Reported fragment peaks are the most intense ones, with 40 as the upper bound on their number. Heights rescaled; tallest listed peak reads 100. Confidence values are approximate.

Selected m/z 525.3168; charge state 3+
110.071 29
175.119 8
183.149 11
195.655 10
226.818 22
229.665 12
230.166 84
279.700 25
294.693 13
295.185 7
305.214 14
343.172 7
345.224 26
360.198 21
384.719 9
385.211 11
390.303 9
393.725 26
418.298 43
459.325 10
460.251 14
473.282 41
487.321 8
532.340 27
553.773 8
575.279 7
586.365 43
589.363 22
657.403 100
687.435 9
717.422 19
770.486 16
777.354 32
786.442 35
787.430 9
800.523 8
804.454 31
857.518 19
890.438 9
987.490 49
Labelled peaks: 175.119 = y1 +R, 360.198 = y3 +QG, 473.282 = y4 +L, 586.365 = y5 +I, 657.403 = y6 +A, 770.486 = y7 +I, 857.518 = y8 +S, 418.298 = b1 +[TMTpro]-I, 532.340 = b2 +N, 589.363 = b3 +G, 717.422 = b4 +Q, 804.454 = b5 +S, 343.172 = y3-NH3, 786.442 = b5-H2O, 787.430 = b5-NH3, 390.303 = a1, 305.214 = cleaved tag
Rank 1: [TMTpro]-INGQSIAILQGR
Confidence: 99%
Chemical formula: C62[13C]7H121N19[15N]2O20
Calculated mass: 1572.9272 Da
Precursor error: +0.9 ppm
Matched intensity: 51%
Backbone bonds with an ion: 10 of 11
From protein: Purine nucleoside phosphorylase (B9G79_00440, A0A1Z3N3T5)
Position in protein: 69-80
Protein's organism: Bdellovibrio bacteriovorus
Neutral mass: 1572.929 Da
Residues whose order the peaks leave open: Q10-G11

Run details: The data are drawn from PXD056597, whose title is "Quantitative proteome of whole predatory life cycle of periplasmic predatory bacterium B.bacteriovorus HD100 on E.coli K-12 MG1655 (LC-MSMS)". Sample origin: Bdellovibrio bacteriovorus HD100. Experimental condition: strain: HD100 and K-12 MG1655; material: cell pellet; genotype: wild type; medium: Ca/HEPES buffer. Proteolysis was carried out with trypsin. The peptides were measured on Orbitrap Fusion Lumos.